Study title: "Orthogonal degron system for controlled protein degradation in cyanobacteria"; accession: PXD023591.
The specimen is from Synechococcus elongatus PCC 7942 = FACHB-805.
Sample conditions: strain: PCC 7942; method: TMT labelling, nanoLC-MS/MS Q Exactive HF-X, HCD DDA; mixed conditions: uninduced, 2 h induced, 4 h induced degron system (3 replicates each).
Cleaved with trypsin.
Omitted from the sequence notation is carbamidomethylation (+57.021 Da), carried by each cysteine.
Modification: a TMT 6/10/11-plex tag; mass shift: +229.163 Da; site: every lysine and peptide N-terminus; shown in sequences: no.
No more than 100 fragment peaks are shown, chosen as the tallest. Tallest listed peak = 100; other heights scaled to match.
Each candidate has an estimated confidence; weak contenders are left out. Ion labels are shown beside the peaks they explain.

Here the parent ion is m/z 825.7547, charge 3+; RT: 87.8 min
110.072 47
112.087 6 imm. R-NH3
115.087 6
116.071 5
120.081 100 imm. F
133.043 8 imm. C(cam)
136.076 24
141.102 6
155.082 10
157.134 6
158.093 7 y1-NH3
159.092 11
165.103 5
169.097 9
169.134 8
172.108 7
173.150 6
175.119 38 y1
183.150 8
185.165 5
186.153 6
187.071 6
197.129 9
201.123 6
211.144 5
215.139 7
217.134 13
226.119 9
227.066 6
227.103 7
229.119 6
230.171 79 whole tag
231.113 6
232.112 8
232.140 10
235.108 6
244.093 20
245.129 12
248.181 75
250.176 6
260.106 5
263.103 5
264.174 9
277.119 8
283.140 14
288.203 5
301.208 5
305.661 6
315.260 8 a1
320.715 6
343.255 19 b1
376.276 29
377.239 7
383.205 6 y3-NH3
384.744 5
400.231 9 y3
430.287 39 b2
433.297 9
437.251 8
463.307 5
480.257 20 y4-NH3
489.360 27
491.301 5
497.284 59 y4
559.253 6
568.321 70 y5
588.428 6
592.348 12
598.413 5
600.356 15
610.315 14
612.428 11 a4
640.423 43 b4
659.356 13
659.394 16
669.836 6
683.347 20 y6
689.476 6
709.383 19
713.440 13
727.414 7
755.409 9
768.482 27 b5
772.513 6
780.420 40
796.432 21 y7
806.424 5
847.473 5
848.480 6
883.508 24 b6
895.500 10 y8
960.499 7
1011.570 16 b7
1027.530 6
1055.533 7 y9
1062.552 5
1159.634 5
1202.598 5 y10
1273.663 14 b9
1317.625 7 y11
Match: LSPLQDQFDFCVIDAPPQR 99%
Calculated mass: 2474.2467 Da
Cleavages seen: 16 of 18
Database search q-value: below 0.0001
Protein match: Maintenance of carboxysome distribution protein A (mcdA, Q8GJM5)
Protein positions: 110-128
Protein's organism: Synechococcus elongatus
Measured neutral mass: 2474.242 Da
Residues the ladder does not order: P3-L4, P17-Q18